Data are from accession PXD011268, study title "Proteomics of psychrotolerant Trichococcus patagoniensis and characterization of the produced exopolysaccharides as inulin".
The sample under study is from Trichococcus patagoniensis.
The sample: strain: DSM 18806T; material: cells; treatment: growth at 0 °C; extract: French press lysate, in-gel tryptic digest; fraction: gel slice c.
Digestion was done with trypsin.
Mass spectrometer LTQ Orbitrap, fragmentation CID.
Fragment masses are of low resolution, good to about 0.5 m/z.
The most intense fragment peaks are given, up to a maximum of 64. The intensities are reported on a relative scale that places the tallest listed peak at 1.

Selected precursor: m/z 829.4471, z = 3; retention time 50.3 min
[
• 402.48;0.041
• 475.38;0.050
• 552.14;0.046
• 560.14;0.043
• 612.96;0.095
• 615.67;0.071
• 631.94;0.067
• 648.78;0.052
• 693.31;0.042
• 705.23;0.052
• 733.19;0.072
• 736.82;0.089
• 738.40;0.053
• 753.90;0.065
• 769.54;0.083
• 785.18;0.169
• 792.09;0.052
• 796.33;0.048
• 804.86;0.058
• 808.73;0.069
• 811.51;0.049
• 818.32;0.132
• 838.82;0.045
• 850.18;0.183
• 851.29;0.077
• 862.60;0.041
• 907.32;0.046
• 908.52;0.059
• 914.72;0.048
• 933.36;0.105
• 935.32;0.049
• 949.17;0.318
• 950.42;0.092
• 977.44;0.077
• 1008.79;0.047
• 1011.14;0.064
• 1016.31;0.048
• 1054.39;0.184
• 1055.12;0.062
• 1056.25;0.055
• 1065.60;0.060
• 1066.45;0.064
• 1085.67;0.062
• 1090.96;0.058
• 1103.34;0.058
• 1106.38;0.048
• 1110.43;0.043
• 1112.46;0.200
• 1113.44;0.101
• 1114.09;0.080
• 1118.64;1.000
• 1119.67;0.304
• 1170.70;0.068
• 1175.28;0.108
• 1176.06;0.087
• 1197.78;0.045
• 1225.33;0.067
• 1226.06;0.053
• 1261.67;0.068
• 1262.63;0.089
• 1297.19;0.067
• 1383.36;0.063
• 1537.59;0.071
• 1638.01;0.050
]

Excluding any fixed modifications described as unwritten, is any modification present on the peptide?
Modifications to report: none.

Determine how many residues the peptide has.
A total of 21 residues.

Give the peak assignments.
y6 = 733.19, y9 +QIE = 1103.34, y9^2+ = 552.14, y11 +AS = 1261.67, y13 +YL = 1537.59, y13^2+ = 769.54, y18^2+ = 1054.39, y19^2+ +E = 1118.64, y20^2+ +L = 1175.28, b7 = 850.18, b8 +V = 949.17, b9 +Y = 1112.46, b10 +L = 1225.33, b10^2+ = 612.96, b11^2+ +A = 648.78, b12 +S = 1383.36, b19^2+ = 1114.09, b20^2+ +L = 1170.70, b7 M+1 = 851.29, b9 M+1 = 1113.44

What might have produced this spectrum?
1. HLEEIDIVYLASQIEESEKLK | 99%